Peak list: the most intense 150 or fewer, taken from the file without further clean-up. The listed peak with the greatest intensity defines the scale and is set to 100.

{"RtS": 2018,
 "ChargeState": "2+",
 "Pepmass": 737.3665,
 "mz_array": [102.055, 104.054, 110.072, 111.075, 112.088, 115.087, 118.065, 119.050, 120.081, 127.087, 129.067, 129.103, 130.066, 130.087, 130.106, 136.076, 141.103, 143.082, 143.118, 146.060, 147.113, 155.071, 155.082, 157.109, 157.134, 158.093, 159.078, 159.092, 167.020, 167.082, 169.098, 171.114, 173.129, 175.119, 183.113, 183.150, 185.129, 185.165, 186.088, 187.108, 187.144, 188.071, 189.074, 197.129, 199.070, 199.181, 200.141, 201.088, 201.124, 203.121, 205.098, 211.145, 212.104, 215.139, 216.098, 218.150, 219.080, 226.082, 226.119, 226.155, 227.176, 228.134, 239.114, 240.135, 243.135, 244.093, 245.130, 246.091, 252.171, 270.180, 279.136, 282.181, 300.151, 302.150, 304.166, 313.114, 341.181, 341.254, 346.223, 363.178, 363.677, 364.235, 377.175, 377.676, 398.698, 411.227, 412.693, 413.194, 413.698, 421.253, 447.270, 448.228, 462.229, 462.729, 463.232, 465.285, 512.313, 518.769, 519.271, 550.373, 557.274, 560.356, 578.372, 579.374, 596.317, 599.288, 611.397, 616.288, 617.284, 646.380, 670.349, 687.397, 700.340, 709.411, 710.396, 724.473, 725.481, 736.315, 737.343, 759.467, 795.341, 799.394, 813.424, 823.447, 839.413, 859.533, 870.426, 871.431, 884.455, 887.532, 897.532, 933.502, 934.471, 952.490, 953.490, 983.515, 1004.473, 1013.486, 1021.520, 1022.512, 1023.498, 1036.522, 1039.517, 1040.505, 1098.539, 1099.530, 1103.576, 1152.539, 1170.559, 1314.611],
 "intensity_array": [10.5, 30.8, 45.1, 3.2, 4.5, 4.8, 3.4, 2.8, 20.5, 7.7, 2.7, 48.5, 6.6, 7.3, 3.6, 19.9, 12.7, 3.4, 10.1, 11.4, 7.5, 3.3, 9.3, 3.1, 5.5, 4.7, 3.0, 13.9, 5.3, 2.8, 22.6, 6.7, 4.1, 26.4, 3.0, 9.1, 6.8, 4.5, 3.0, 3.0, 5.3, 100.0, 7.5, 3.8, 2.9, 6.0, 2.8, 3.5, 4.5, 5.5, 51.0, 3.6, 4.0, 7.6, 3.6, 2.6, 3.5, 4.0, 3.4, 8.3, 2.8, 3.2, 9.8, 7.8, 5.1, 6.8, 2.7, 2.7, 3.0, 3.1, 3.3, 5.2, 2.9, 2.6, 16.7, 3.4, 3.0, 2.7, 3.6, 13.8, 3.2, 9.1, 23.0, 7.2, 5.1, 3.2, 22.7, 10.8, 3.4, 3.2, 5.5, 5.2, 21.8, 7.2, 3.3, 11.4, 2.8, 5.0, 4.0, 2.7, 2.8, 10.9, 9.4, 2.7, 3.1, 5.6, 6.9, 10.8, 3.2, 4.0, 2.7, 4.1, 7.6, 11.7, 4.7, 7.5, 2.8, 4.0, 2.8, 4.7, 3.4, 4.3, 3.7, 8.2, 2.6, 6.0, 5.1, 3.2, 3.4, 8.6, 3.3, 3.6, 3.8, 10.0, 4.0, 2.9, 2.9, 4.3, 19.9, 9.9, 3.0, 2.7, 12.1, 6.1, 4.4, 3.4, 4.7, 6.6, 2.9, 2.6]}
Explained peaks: 205.098 y1 +W | 304.166 y2 +V | 227.176 b2 +LL | 364.235 b3 +H | 465.285 b4 +T | 578.372 b5 +L | 709.411 b6 +M | 823.447 b7 +N | 952.490 b8 +E | 1039.517 b9 +S | 1170.559 b10 +M | 346.223 b3-H2O | 447.270 b4-H2O | 560.356 b5-H2O | 934.471 b8-H2O | 1021.520 b9-H2O | 1152.539 b10-H2O | 199.181 a2 | 550.373 a5 | 102.055 Imm-E | 104.054 Imm-M | 110.072 Imm-H | 159.092 Imm-W | 111.075 Imm-H isotope | 579.374 b5 isotope | 953.490 b8 isotope
Suggested sequence: LLHTLMNESMVW (prob. 0.99)
Modifications: none
Theoretical neutral mass: 1472.7156 Da
Error: +1.9 ppm
Matched intensity: 27%
Protein match: Plastocyanin-like domain-containing protein (NITMOv2_3660, A0A0K2GHG0)
Residues: 1115-1126
Specificity: one end was not made by the enzyme
Residues whose order the peaks leave open: none

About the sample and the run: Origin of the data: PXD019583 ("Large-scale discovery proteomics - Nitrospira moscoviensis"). The sample was sourced from Nitrospira moscoviensis. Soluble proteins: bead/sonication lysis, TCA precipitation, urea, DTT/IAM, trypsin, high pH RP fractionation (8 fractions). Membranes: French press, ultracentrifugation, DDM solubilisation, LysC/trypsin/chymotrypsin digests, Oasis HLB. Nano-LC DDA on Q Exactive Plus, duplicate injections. Conditions of this sample: strain: M-1; genome: NZ_CP011801.1; material: cells; medium: NOB mineral salts medium with nitrite; setting: membrane bioreactor, steady state; extract: membrane protein fraction (DDM solubilised). The peptides result from digestion with trypsin.